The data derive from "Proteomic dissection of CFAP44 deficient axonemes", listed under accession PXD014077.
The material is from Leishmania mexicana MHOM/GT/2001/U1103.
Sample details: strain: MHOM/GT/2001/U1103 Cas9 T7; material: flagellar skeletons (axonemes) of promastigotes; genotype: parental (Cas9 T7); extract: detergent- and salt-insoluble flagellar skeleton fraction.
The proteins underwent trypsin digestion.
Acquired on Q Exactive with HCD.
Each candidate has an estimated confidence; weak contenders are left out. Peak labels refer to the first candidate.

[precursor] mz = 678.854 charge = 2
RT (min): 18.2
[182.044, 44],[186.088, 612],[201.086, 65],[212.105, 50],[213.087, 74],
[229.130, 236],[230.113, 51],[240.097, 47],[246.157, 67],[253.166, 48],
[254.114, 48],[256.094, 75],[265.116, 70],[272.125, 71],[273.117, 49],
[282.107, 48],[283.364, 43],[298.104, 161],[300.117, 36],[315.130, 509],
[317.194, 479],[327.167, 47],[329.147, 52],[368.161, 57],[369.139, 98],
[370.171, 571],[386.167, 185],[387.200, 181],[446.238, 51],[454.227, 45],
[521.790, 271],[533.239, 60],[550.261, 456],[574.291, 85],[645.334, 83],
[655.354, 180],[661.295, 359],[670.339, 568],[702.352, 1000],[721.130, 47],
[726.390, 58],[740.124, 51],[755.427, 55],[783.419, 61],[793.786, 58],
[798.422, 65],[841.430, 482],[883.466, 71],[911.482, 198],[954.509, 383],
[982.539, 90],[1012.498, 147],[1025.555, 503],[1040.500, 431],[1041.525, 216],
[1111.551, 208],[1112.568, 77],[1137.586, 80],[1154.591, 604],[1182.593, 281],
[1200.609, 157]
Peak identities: y2+ 246.157 | y3+ 317.194 | y4+ 446.238 | y5+ 574.291 | y6+ 645.334 | y7+ 702.352 | y10++ 521.790 | b2+ 186.088 | b3+ 315.130 | b4+ 386.167 | b6+ 655.354 | b8+ 783.419 | b9+ 911.482 | b10+ 1040.500 | b11+ 1111.551 | b12+ 1182.593 | y2-NH3+ 229.130 | y8-NH3+ 841.430 | y9-NH3+ 954.509 | y10-NH3+ 1025.555 | y11-NH3+ 1154.591 | b3-NH3+ 298.104 | b4-H2O+ 368.161 | b4-NH3+ 369.139 | prec-NH3++ 670.339 | AE internal 201.086 | AEA-H2O internal 254.114 | AEA internal 272.125 | AQE internal 329.147
Interpretation: NAEALRGAQEAAR (confidence 99%)
Modifications: none; Theoretical neutral mass: 1355.6906 Da; Intensity explained: 69%; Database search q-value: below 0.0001